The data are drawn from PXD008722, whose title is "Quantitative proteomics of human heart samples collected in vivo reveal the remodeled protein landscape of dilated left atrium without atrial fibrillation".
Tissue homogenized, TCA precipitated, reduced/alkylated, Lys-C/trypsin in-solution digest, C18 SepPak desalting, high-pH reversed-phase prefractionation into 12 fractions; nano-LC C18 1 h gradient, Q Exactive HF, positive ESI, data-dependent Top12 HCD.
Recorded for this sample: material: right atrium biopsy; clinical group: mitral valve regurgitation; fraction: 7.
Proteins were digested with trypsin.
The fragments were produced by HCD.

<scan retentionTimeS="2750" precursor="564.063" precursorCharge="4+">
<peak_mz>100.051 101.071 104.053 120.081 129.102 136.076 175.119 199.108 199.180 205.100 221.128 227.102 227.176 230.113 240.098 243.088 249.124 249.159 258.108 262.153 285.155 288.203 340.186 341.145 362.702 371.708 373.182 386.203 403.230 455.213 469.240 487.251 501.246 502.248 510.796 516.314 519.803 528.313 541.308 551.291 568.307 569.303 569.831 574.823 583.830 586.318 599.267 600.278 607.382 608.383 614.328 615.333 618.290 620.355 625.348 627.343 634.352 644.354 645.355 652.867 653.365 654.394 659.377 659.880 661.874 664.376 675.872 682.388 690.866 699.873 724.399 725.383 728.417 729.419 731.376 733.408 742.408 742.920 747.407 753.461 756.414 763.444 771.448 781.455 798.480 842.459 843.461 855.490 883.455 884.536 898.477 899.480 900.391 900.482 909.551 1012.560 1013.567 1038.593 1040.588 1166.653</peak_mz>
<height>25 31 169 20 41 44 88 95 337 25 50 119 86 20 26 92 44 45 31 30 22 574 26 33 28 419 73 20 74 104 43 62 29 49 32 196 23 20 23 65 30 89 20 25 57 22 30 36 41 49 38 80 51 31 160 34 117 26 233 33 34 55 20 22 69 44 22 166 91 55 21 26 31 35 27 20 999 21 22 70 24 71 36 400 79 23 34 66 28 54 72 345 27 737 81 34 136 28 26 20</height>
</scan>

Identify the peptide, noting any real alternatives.
ESRPVIVKEQTMLPELDLR (0.99)

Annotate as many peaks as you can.
742.408 -> y6+; 288.203 -> y2+; 371.708 -> y6++; 781.455 -> b7+; 645.355 -> y5+; 516.314 -> y4+; 104.053 -> Imm-M; 682.388 -> b6+; 625.348 -> b11-H2O++; 227.102 -> PE internal; 634.352 -> b11++; 455.213 -> PELD internal; 199.108 -> PE-CO internal; 690.866 -> b12-H2O++; 569.303 -> b5+; 175.119 -> y1+; 909.551 -> b8+; 403.230 -> y3+; 373.182 -> b3+; 763.444 -> b7-H2O+; 753.461 -> a7+; 855.490 -> y7+; 551.291 -> b5-H2O+; 487.251 -> KEQT internal; 583.830 -> b10++; 654.394 -> a6+; 699.873 -> b12++; 664.376 -> b6-H2O+; 627.343 -> y5-H2O+; 510.796 -> b9-H2O++; 258.108 -> EQ internal; 101.071 -> Imm-Q; 362.702 -> y6-H2O++; 1038.593 -> b9+; 340.186 -> LPE internal; 240.098 -> EQ-H2O internal; 725.383 -> y6-NH3+; 574.823 -> b10-H2O++; 756.414 -> b13++; 519.803 -> b9++; 541.308 -> a5+; 747.407 -> b13-H2O++; 285.155 -> b5++; 724.399 -> y6-H2O+; 1166.653 -> b10+; 230.113 -> QT internal; 386.203 -> y3-NH3+